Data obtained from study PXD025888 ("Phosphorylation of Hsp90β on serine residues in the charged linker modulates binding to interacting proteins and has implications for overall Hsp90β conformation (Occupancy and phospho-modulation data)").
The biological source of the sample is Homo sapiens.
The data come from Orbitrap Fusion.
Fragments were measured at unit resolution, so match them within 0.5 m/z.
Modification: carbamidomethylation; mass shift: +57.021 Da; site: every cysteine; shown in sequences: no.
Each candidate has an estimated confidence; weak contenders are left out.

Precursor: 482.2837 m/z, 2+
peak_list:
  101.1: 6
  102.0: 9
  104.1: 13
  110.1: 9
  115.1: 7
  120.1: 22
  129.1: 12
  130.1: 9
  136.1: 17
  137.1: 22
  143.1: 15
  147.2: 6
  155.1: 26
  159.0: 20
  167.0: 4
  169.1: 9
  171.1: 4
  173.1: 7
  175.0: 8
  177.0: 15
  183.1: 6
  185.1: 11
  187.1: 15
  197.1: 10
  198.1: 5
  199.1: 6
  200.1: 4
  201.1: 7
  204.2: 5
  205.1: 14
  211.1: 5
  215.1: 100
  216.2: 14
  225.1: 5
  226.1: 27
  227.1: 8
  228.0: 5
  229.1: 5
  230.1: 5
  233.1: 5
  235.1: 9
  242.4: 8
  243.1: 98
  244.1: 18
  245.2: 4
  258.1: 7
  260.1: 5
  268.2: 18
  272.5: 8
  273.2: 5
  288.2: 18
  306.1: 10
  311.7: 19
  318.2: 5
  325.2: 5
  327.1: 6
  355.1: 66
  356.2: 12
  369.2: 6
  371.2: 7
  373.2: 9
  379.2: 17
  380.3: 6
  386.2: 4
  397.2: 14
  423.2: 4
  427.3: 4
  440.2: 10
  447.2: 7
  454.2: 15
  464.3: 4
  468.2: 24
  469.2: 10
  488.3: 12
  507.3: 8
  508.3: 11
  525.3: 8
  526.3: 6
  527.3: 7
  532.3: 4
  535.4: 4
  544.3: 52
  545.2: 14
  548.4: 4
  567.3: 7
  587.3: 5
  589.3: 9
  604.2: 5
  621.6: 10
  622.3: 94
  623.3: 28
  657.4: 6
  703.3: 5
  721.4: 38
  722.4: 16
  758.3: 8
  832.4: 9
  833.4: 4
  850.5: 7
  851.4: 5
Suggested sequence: LEVPQEIK[Label:13C(6)15N(2)] 0.99
Precursor error: +0.1 ppm
Source protein: Methylenetetrahydrofolate reductase (NADPH) (MTHFR, P42898)
Organism: Homo sapiens
Observed mass: 962.553 Da
Fragment assignments: 215.1 (a2) | 243.1 (b2) | 622.3 (y5) | 721.4 (y6) | 623.3 (y5 isotope) | 155.1 (y1) | 137.1 (y1-H2O) | 311.7 (y5 2+) | 268.2 (y2) | 379.2 (y3-H2O) | 722.4 (y6 isotope) | 397.2 (y3) | 832.4 (y7-H2O) | 507.3 (y4-H2O) | 525.3 (y4) | 567.3 (b5) | 850.5 (y7) | 380.3 (y3-H2O isotope) | 225.1 (b2-H2O) | 604.2 (y5-H2O) | 703.3 (y6-H2O) | 851.4 (y7 isotope)